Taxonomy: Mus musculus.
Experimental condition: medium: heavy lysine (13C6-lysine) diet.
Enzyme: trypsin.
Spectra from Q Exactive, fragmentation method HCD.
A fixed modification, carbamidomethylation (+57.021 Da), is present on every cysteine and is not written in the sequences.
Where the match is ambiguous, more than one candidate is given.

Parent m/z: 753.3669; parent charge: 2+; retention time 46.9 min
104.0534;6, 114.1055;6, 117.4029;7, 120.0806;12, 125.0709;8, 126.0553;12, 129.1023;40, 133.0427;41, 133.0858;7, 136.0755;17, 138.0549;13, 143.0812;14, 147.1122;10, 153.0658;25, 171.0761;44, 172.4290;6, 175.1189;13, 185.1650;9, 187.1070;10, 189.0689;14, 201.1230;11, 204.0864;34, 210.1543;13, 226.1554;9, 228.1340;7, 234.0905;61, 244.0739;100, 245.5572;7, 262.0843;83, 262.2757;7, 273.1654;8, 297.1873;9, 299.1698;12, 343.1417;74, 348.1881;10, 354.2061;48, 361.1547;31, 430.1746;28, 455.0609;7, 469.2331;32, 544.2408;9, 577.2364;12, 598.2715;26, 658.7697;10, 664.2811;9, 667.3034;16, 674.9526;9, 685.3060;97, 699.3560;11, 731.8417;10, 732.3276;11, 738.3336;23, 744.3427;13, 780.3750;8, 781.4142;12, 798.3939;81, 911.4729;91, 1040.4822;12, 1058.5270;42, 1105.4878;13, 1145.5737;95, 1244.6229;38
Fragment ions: 210.1543 y(2), 297.1873 y(3), 354.2061 y(4), 469.2331 y(5), 598.2715 y(6), 685.3060 y(7), 798.3939 y(8), 911.4729 y(9), 1058.5270 y(10), 1145.5737 y(11), 1244.6229 y(12), 262.0843 b(2), 361.1547 b(3), 667.3034 y(7)-H2O, 780.3750 y(8)-H2O, 244.0739 b(2)-H2O, 343.1417 b(3)-H2O, 430.1746 b(4)-H2O, 577.2364 b(5)-H2O, 133.0427 a(1), 234.0905 a(2), 187.1070 VS internal, 201.1230 TV internal, 348.1881 SFL internal, 120.0806 F immonium
First choice: CTVSFLLSEDGSGK[Label:13C(6)] [very high, 99%]
Modified residues: a heavy SILAC label on K14
Calculated monoisotopic mass: 1504.7175 Da
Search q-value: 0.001
Source protein: Hexokinase-1 (Hk1, P17710)
Species: Mus musculus
Neutral mass: 1504.719 Da